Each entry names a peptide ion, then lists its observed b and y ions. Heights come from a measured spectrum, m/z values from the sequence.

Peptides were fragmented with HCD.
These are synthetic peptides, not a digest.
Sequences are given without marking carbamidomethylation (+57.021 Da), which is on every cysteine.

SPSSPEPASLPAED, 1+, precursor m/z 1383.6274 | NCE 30
185.092	10 b2
263.087	5 y2
272.124	9 b3
359.156	11 b4
431.177	100 y4
544.261	16 y5
585.251	46 b6
753.341	28 b8
799.383	88 y8
840.373	27 b9
953.457	92 b10
1025.479	22 y10
1250.590	10 b13

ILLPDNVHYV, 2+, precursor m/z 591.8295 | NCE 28
227.175	93 b2
281.150	3 y2
340.259	10 b3
418.208	14 y3
422.203	36 y7 2+
478.745	23 y8 2+
517.277	2 y4
631.320	5 y5
746.347	5 y6
843.400	100 y7
956.484	35 y8
1069.568	6 y9

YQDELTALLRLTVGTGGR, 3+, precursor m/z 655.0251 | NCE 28
292.129	19 b2
407.156	5 b3
447.231	2 y5
458.770	2 y9 2+
515.312	3 y10 2+
536.199	2 b4
546.299	2 y6
571.854	4 y11 2+
607.372	7 y12 2+
647.347	1 y7
657.896	21 y13 2+
714.438	14 y14 2+
778.960	15 y15 2+
836.473	100 y16 2+
900.502	9 y17 2+

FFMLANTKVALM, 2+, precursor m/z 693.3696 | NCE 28
150.058	45 y1
263.142	34 y2
295.144	100 b2
334.180	13 y3
426.185	50 b3
526.784	6 b9 2+
539.269	7 b4
546.301	9 y10 2+
561.343	7 y5
619.835	6 y11 2+
662.391	16 y6
776.433	24 y7
825.396	9 b7
847.471	42 y8
953.491	6 b8
960.555	19 y9
1052.560	15 b9
1091.595	28 y10
1123.597	30 b10
1236.681	8 b11
1238.664	5 y11

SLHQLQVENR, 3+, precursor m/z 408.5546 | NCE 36
175.119	53 y1
201.123	12 b2
233.624	3 b4 2+
289.162	100 y2
290.166	16 b5 2+
323.169	2 y5 2+
338.182	72 b3
418.204	90 y3
466.241	74 b4
517.273	91 y4
579.325	23 b5
645.331	9 y5
707.383	4 b6
758.416	3 y6
886.474	3 y7

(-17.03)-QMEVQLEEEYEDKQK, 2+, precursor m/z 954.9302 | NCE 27
147.113	14 y1
243.080	15 b2
275.171	14 y2
372.122	81 b3
403.266	30 y3
471.191	100 b4
518.293	21 y4
599.249	59 b5
647.336	19 y5
655.809	9 y10 2+
712.333	47 b6
719.838	41 y11 2+
769.373	30 y12 2+
810.399	30 y6
833.894	11 y13 2+
841.376	14 b7
939.442	27 y7
970.419	6 b8
1068.484	63 y8
1099.461	7 b9
1197.527	95 y9
1310.611	74 y10
1438.670	36 y11

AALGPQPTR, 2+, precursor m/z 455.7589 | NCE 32
143.081	20 b2
175.119	7 y1
256.166	6 b3
276.167	1 y2
299.669	62 y5 2+
313.187	6 b4
328.180	19 y6 2+
373.219	60 y3
384.722	7 y7 2+
501.278	10 y4
598.331	57 y5
655.352	100 y6
768.436	25 y7
839.473	2 y8

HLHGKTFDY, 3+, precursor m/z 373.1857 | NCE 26
182.081	85 y1
194.608	14 b3 2+
251.150	41 b2
287.166	6 b5 2+
297.108	10 y2
337.690	11 b6 2+
388.209	9 b3
411.224	13 b7 2+
468.738	100 b8 2+
573.326	6 b5
730.341	8 y6